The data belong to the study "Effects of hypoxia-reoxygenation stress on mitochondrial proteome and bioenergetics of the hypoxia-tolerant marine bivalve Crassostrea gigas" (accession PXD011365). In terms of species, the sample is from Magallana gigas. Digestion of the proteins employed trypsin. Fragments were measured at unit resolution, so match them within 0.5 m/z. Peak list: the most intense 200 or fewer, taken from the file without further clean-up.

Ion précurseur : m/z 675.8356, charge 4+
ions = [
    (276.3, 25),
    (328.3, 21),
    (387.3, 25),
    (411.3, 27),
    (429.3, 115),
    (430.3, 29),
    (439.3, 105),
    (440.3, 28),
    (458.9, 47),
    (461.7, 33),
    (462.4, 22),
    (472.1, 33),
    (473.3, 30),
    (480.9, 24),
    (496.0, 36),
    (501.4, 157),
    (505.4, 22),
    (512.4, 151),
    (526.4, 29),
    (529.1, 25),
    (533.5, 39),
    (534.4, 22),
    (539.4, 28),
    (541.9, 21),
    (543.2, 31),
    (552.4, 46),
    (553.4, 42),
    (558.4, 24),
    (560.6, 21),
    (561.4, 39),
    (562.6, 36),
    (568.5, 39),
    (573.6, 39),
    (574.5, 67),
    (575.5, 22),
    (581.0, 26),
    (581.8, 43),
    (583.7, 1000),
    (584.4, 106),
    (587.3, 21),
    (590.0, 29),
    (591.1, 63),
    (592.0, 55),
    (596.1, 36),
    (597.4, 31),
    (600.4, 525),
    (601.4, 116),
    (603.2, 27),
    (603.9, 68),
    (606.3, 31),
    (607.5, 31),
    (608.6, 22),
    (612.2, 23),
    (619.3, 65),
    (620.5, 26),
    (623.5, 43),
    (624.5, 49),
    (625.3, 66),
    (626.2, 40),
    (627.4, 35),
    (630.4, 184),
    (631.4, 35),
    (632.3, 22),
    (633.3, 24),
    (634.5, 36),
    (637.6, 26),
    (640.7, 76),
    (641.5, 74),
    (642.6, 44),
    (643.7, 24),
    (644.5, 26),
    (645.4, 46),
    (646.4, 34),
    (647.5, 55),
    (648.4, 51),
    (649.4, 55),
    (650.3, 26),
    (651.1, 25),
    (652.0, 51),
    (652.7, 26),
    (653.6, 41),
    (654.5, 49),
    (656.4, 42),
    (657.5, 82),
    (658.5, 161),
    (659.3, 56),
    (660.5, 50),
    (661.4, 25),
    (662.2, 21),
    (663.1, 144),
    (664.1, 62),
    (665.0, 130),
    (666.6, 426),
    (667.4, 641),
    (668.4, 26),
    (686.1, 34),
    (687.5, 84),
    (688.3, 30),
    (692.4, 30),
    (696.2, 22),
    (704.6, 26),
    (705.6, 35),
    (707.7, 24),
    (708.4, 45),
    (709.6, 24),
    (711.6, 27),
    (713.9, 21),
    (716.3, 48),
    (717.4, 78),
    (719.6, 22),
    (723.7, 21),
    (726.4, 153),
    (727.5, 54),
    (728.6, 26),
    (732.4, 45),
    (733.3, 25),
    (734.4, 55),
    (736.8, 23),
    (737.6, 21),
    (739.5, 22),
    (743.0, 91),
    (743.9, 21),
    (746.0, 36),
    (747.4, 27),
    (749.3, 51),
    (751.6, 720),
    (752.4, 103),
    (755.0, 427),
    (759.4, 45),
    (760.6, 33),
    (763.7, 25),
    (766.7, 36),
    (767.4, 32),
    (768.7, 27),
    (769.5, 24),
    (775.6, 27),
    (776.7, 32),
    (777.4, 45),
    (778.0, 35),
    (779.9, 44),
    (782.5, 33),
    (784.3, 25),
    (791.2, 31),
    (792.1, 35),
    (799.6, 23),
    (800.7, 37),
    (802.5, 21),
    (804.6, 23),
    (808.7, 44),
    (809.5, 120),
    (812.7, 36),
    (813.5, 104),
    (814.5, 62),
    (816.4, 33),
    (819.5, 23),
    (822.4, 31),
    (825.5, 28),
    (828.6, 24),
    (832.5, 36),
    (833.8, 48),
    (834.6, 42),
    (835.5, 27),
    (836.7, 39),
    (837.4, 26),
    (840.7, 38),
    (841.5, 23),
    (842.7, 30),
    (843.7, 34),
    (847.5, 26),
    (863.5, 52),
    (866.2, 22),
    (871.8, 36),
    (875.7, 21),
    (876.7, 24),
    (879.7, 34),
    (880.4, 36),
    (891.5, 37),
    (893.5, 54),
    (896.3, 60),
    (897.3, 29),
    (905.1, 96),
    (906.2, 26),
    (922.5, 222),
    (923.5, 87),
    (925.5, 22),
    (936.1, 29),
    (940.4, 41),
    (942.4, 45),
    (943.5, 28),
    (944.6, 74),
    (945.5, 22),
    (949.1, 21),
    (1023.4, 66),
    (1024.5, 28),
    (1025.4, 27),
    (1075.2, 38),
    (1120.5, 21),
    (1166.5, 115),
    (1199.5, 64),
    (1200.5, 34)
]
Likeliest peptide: VHAAGPGLEKGEINQPC(cam)EFNIYTR
Confidence: secure
Chemical formula: C118H182N34O37S
Calculated monoisotopic mass: 2699.3126 Da
Measured neutral mass: 2699.313 Da
Peak annotations: 439.3 y3, 440.3 y3 isotope, 501.4 b15 3+, 600.4 y9 2+, 630.4 b13 2+, 666.6 y5, 687.5 b14 2+, 751.6 b15 2+, 755.0 b21 3+, 809.5 b22 3+, 813.5 y6, 832.5 b9